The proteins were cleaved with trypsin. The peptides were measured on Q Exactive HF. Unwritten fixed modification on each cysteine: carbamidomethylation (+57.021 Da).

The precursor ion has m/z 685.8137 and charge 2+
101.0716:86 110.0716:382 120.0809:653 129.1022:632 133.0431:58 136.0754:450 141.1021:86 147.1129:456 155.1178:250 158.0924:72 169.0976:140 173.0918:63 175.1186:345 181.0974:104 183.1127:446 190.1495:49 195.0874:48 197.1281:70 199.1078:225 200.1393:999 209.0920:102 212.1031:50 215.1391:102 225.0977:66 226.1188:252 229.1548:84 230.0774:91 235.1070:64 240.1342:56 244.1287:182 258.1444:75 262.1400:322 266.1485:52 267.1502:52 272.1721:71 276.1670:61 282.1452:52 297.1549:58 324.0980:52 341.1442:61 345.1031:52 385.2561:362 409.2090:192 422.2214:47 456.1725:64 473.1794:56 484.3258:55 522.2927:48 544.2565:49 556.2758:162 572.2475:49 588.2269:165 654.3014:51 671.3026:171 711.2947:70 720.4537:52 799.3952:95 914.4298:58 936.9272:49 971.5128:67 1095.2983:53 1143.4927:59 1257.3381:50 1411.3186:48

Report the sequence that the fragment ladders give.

The precursor's neutral mass is 1369.613 Da, given m/z 685.8137 and charge 2+.

With water plus a proton (19.018) as the starting point, the y ladder from the C-terminus reads:
y1 147.1129: +128.0951 = K
y2 262.1400: +115.0271 = D
y3 409.2090: +147.0690 = F
y4 556.2758: +147.0668 = F
y5 671.3026: +115.0268 = D
y6 799.3952: +128.0926 = K
y7 914.4298: +115.0346 = D
y9 1143.4927: +229.0629 = perhaps D + N (order unknown)
From the final y ion to the full peptide (MH+): 227.13 = perhaps A + R, or L/I + N, or Q + V (order unknown)

Partial sequence: <gap 227.13><gap 229.0629>DKDFFDK.

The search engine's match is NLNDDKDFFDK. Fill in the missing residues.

227.13 Da is NL, whose residues add up to 227.127.
229.0629 Da is ND, whose residues add up to 229.070.
The peptide's calculated mass is 1369.615 Da.

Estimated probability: 99%
Fragment matches: imm(F) = 120.0809, y1-H2O = 129.1022, y1 = 147.1129, a2 = 200.1393, y2-H2O = 244.1287, y2 = 262.1400, int(NDD) = 345.1031, y3 = 409.2090, y4 = 556.2758, y9^2+ = 572.2475, y5 = 671.3026, y6 = 799.3952, y7 = 914.4298, y9 = 1143.4927